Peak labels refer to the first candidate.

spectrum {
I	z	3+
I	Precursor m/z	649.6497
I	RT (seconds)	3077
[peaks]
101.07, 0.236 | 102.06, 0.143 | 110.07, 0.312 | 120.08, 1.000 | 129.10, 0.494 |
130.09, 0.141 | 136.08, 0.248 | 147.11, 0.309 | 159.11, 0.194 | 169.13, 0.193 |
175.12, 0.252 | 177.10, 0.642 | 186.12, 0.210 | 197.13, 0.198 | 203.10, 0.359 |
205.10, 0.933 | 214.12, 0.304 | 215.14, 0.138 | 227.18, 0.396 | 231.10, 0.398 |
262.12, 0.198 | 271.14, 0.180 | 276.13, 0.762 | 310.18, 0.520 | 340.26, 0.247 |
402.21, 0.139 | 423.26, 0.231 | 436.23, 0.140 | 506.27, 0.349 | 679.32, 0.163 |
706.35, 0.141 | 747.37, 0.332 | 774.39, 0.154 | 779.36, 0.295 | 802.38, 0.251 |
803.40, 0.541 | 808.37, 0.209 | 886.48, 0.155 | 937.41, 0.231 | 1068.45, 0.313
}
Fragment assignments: 102.06 imm(E) | 120.08 imm(F) | 175.12 y1 | 276.13 b6-17(2+) | 402.21 y7(2+) | 506.27 y4 | 706.35 y6 | 774.39 a8 | 802.38 b8 | 803.40 y7
Peptide call: GRAPEGSFINDPAEPSFR 90%
Modified residues: none
Molecular formula: C85H127N25O28
Theoretical neutral mass: 1945.9282 Da
Precursor error: -0.5 ppm
Protein: NF-kappa-B-activating protein (Nkap, Q9VB74)
Position in protein: 130-147
Measured neutral mass: 1945.927 Da

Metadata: Sampled organism(s): Drosophila melanogaster. Digest: trypsin. Spectra were recorded on Q Exactive using HCD fragmentation.